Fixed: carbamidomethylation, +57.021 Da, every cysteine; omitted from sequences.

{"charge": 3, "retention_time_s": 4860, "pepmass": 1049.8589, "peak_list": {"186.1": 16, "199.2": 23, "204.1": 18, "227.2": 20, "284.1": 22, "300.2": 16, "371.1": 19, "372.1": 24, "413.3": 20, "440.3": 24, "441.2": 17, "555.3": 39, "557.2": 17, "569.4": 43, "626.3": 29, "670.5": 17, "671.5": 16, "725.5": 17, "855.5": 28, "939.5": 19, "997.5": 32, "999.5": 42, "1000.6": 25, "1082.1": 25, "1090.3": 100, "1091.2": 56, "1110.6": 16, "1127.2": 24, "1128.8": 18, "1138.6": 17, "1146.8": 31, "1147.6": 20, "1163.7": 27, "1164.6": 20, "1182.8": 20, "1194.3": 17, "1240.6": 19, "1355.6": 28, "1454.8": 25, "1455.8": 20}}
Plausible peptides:
- LIADAWNAIPDNLDAVVDLQGGGHSYFFK selected as M+1, probability 90%
Elemental formula: C145H212N36O43; Explained intensity: 45%; Measured neutral mass: 3146.555 Da (M+1 peak)
Peak assignments: 199.2 a2 | 227.2 b2 | 413.3 b4 | 670.5 b6 | 855.5 b8 | 999.5 y9 | 1000.6 y9 iso1 | 1090.3 y20(2+) | 1110.6 y10-17 | 1146.8 y21(2+) | 1163.7 b11-17 | 1164.6 b11-17 iso1 | 1240.6 y11 | 1355.6 y12 | 1454.8 y13 | 1455.8 y13 iso1

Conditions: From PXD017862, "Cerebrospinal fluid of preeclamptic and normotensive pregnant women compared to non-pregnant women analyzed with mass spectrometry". Organism(s): Homo sapiens. Recorded for this sample: material: cerebrospinal fluid; clinical group: preeclampsia. Digestion protease: trypsin. The instrument used was Orbitrap Fusion Lumos. Fragment masses are of low resolution, good to about 0.5 m/z.